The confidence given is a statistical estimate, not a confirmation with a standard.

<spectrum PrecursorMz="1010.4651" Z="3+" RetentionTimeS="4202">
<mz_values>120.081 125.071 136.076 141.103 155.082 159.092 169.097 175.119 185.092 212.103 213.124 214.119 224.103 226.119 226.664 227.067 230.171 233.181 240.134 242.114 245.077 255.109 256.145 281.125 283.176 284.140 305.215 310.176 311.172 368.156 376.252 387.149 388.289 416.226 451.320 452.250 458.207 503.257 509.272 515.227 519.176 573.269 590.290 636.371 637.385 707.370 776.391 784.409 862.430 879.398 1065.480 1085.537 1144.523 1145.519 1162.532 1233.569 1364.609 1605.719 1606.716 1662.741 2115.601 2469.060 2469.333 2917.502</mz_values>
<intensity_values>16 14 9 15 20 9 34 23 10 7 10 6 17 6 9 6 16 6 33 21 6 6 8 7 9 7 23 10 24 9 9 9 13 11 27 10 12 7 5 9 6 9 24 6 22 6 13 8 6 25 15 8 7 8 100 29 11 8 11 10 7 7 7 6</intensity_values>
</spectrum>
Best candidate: [+42.0106]-AVPAAAM[+15.9949]GPSALGQSGPGSMAPWCSVSSGPSR [0.90]
Molecular formula: C127H201N37O43S3
Monoisotopic mass: 3028.3841 Da
Intensity explained: 56%
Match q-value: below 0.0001
Order taken from the database: A1-V2, A6-S15, P17-S19, S25-V26, G29-S31
Peak identities: 159.092 [imm W]; 175.119 [y1]; 212.103 [GPG internal]; 213.124 [b2]; 214.119 [AAA internal]; 224.103 [GPS-18 internal]; 240.134 [PAA internal]; 242.114 [GPS internal]; 310.176 [b3]; 311.172 [PAAA internal]; 387.149 [PWC internal]; 416.226 [y4]; 452.250 [b5]; 458.207 [PAAAM[+15.9949] internal]; 503.257 [y5]; 515.227 [PAAAM[+15.9949]G internal]; 573.269 [y6-17]; 590.290 [y6]; 776.391 [y8]; 879.398 [y9]; 1065.480 [y10]; 1144.523 [y11-18]; 1145.519 [y11-18 isotope]; 1162.532 [y11]; 1233.569 [y12]; 1364.609 [y13]; 1605.719 [y16]; 1606.716 [y16 isotope]; 1662.741 [y17]

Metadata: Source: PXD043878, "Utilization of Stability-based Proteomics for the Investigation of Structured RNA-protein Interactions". Source species: Homo sapiens. The sample: strain: LNCaP; material: nuclear lysate. The proteins had been digested by trypsin. The spectra come from Orbitrap Exploris 480, and fragmentation was by HCD.